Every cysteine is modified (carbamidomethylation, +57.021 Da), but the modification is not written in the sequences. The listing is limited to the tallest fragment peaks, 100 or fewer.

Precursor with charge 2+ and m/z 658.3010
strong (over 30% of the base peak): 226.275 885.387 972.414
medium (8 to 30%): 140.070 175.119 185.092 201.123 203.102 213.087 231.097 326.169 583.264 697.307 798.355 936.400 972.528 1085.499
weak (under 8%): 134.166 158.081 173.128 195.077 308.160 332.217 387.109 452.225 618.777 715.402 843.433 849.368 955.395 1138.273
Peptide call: ETISSTNMNYR
Confidence in the match: 0.99
Chemical formula: C53H86N16O21S
Calculated monoisotopic mass: 1314.5874 Da
Precursor mass error: +0.0 ppm
Intensity explained: 68%
Bond coverage: 8 of 10
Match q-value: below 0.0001
Organism: Chlamydomonas reinhardtii
Order not fixed by the main ion series: E1-T2, N9-Y10
Fragment matches:
y8+ 972.414
y7+ 885.387
y9+ 1085.499
y6+ 798.355
b2-H2O+ 213.087
y5+ 697.307
b2+ 231.097
y1+ 175.119
y4+ 583.264
a2+ 203.102
int IS 201.123
b3-H2O+ 326.169
y8-NH3+ 955.395
int IS-CO 173.128
y3+ 452.225

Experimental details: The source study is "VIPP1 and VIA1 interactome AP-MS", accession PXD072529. The study covers Synechocystis sp. PCC 6803 and Chlamydomonas reinhardtii. Recorded for this sample: extract: co-immunoprecipitation eluate, in-gel trypsin digest. Digestion protease: trypsin. Fragmented by HCD.